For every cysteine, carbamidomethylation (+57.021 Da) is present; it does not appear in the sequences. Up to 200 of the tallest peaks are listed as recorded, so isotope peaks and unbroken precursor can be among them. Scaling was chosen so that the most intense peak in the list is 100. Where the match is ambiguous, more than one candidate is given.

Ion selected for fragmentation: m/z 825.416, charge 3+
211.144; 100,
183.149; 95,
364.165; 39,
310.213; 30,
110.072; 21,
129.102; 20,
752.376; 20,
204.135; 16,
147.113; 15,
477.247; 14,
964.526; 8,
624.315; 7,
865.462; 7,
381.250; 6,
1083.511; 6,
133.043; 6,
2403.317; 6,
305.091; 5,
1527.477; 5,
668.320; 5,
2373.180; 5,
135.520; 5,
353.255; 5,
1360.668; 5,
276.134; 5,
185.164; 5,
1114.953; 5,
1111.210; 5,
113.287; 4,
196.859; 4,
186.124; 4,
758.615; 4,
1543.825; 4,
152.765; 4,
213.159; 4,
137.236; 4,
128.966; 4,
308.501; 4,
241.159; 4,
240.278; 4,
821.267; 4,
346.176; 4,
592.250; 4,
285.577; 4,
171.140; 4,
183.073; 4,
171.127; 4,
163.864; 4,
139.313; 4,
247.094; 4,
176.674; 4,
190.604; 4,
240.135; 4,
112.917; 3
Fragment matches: 110.072 immonium H | 129.102 y1-H2O | 133.043 immonium C(cam) | 147.113 y1 | 183.149 a2 | 185.164 LV-CO internal | 186.124 y2-H2O | 204.135 y2 | 211.144 b2 | 213.159 LV internal | 276.134 GAF internal | 305.091 CGS internal | 310.213 b3 | 353.255 a4 | 364.165 y3 | 381.250 b4 | 477.247 y4 | 624.315 y5 | 752.376 y7 | 865.462 y8 | 964.526 y9
Hits:
* PLVATCGSGVTACHVVLGAFLCGK (99%)
Formula: C107H176N30O31S3 | Theoretical neutral mass: 2473.2280 Da | Bond coverage: 11 of 23 | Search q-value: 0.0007 | Protein's organism: Mus musculus | Measured neutral mass: 2473.226 Da | Residues whose order the peaks leave open: P1-L2, T5-V15, G18-A19

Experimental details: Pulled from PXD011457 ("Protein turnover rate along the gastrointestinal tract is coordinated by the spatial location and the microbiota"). Source organism: Mus musculus. Sample details: fraction: SAX fraction pH 3. Proteins were digested with trypsin. Ion dissociation was performed by HCD.